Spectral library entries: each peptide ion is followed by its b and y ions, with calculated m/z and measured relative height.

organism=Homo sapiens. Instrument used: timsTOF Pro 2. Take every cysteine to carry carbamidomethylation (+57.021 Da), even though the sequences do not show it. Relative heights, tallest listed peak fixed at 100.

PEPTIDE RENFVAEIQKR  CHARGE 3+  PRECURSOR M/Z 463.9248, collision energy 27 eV
303.21 <48.5> y2
323.67 <42.4> b5^2
400.19 <47.0> b3
431.27 <37.9> y3
544.36 <31.8> y4
547.26 <86.9> b4
617.33 <56.5> y10^2
646.33 <46.0> b5
673.40 <45.5> y5
717.37 <68.2> b6
744.44 <100.0> y6
843.50 <34.4> y7
846.41 <44.9> b7
1087.55 <15.7> b9

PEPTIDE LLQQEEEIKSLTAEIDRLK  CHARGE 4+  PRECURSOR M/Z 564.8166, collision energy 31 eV
322.71 <59.0> y5^2
387.23 <70.1> y6^2
416.30 <39.4> y3
422.75 <70.8> y7^2
483.29 <80.3> b4
529.81 <74.0> y9^2
531.32 <46.5> y4
573.33 <47.2> y10^2
637.38 <78.8> y11^2
644.41 <39.4> y5
693.92 <86.6> y12^2
758.44 <75.6> y13^2
773.45 <74.0> y6
822.96 <69.3> y14^2
844.49 <100.0> y7
887.48 <60.6> y15^2
920.98 <55.1> b16^2
945.54 <59.9> y8
951.51 <51.2> y16^2
983.50 <17.3> b8
1058.62 <26.0> y9
1145.65 <30.7> y10

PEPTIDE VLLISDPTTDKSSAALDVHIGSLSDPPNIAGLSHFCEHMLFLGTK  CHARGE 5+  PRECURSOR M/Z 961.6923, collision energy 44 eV
213.16 <31.2> b2
326.24 <59.6> b3
418.27 <56.7> y4
439.33 <56.7> b4
526.36 <46.1> b5
641.39 <48.9> b6
678.42 <78.0> y6
750.40 <66.7> b15^2
809.46 <55.3> y7
888.93 <26.2> y15^2
924.45 <6.4> y16^2
940.53 <6.4> b9
946.52 <29.8> y8
980.99 <42.6> y17^2
982.52 <22.7> b19^2
1038.01 <62.4> y18^2
1039.06 <34.7> b20^2
1086.54 <52.5> y19^2
1135.07 <100.0> y20^2
1183.66 <6.4> b11
1192.58 <64.6> y21^2
1236.10 <70.2> y22^2
1268.66 <78.0> b25^2
1336.15 <16.3> y24^2
1364.66 <22.7> y25^2
1421.21 <21.3> y26^2

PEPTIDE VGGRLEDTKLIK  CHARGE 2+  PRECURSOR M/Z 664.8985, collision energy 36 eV
373.28 <100.0> y3
501.38 <55.1> y4
602.42 <85.4> y5
727.37 <82.0> b7
828.42 <76.4> b8
846.49 <83.2> y7
956.52 <82.0> b9
959.58 <57.3> y8
1069.60 <55.1> b10
1182.68 <94.4> b11

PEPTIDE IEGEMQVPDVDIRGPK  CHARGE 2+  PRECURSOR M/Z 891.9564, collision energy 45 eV
300.16 <25.7> b3
429.20 <23.9> b4
457.29 <55.2> y4
560.24 <33.5> b5
570.37 <12.2> y5
685.40 <25.7> y6
688.30 <40.4> b6
784.47 <30.9> y7
787.37 <24.8> b7
996.55 <100.0> y9
999.45 <51.3> b9
1095.62 <34.4> y10
1213.54 <39.1> b11
1223.67 <13.5> y11
1354.71 <28.3> y12
1482.73 <17.0> b13
1540.78 <25.2> y14
1669.82 <9.1> y15

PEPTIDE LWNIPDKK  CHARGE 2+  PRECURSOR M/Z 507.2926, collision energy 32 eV
275.21 <33.9> y2
300.17 <36.7> b2
414.21 <39.0> b3
487.29 <100.0> y4
527.30 <71.1> b4
600.37 <55.5> y5
714.41 <33.9> y6
900.49 <27.5> y7